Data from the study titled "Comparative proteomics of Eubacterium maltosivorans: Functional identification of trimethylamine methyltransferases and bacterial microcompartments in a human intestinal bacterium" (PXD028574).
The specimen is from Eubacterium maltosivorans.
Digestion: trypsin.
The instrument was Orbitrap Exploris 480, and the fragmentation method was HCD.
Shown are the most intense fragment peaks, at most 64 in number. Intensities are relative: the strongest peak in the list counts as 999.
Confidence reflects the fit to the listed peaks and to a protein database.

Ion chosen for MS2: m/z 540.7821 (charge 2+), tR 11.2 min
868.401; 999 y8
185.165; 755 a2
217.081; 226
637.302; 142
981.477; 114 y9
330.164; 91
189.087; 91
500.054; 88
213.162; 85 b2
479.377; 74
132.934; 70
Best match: VISGEYEGVK
ID confidence: 0.60